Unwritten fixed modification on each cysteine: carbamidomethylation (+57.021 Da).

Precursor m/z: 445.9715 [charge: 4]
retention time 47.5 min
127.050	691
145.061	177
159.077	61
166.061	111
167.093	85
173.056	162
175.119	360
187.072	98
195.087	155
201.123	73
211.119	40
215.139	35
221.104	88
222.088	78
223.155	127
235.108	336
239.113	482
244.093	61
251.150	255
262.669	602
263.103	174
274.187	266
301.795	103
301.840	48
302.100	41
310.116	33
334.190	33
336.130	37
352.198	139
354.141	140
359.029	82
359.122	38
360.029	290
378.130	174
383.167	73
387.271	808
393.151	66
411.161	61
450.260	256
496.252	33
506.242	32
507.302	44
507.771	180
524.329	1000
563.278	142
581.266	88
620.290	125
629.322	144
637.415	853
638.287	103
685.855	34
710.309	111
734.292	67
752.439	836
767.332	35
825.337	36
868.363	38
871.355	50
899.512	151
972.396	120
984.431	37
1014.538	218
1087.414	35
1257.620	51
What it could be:
1. GDTHLGGEDFDIHLVR (prob. 99%)
Modifications: none | Error: +1.6 ppm | Matched intensity: 78% | Backbone bonds with an ion: 13 of 15 | Source protein: Iron-sulfur cluster biogenesis chaperone, mitochondrial (SMACR_03781, A0A8S8ZHR6) | Protein positions: 261-276 | Organism: Sordaria macrospora | Neutral mass: 1779.857 Da | Peptide ends: one end was not made by the enzyme
Annotated peaks: 524.329 is y(4), 637.415 is y(5), 752.439 is y(6), 387.271 is y(3), 262.669 is y(4)²⁺, 239.113 is internal TH, 175.119 is y(1), 235.108 is internal DF-CO, 274.187 is y(2), 450.260 is y(7)²⁺, 251.150 is internal HL, 1014.538 is y(8), 507.771 is y(8)²⁺, 145.061 is a(2), 378.130 is internal DFD, 263.103 is internal DF, 173.056 is b(2), 899.512 is y(7), 629.322 is y(11)²⁺, 354.141 is internal DTH, 352.198 is internal THL, 223.155 is internal HL-CO, 638.287 is b(7), 187.072 is internal GE, 581.266 is b(6), 221.104 is internal TH-H2O, 383.167 is a(4), 393.151 is b(4)-H2O, 244.093 is internal GGE, 159.077 is internal GE-CO, 411.161 is b(4), 1257.620 is y(11), 507.302 is y(4)-NH3, 302.100 is internal GED, 211.119 is internal TH-CO, 359.122 is internal GGED, 336.130 is internal DTH-H2O, 767.332 is b(8), 685.855 is y(12)²⁺, 334.190 is internal THL-H2O, 506.242 is b(5)-H2O

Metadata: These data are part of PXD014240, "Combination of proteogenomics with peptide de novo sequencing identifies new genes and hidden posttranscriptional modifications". Species: Sordaria macrospora. Experimental condition: strain: R19027 (wild type); genotype: wild type; genome: PRJNA391581; material: mycelium; time: 7 days; medium: BMM liquid medium; method: trypsin digestion, pH 8. The digestion used trypsin.